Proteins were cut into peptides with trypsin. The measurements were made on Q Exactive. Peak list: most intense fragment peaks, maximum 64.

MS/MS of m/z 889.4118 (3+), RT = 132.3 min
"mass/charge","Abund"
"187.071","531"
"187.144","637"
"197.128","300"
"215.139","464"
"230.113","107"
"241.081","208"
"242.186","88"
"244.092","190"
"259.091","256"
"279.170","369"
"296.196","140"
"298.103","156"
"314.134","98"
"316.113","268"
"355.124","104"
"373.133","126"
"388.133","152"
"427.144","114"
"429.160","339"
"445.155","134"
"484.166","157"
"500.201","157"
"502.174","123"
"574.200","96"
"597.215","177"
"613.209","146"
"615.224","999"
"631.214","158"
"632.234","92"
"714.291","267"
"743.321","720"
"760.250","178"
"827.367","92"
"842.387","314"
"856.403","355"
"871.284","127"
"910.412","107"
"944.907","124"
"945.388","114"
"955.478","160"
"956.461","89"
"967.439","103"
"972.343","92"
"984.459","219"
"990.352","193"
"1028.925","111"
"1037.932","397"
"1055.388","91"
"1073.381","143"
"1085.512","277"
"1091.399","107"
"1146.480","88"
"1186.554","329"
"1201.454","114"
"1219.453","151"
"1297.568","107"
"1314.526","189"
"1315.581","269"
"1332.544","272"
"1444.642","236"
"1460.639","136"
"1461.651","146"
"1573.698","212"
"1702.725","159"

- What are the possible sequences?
  GEGEEEEETTQLKPSEDADVITLF [0.99]

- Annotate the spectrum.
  {"internal-PSEDAD": 615.224, "b2": 187.071, "b19 2+": 1037.932, "y2": 279.170, "internal-PSED": 429.160, "b12": 1332.544, "internal-EGE": 316.113, "b9": 990.352, "b3": 244.092, "b12-H2O": 1314.526, "b7": 760.250, "b6": 631.214, "b5-H2O": 484.166, "internal-PSEDA": 500.201, "internal-EGE-H2O": 298.103, "internal-EEE": 388.133, "b11": 1219.453, "b13 13C": 1461.651, "b6-H2O": 613.209, "b10-H2O": 1073.381, "b13": 1460.639, "internal-EGEE": 445.155, "b8-H2O": 871.284, "b4": 373.133, "b17 2+": 944.907, "b5": 502.174, "b11-H2O": 1201.454, "b19-H2O 2+": 1028.925, "b10": 1091.399, "b4-H2O": 355.124, "internal-PSE": 314.134, "b9-H2O": 972.343}

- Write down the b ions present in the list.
  b2, b3, b4, b5, b6, b7, b9, b10, b11, b12, b13, b17 and b19.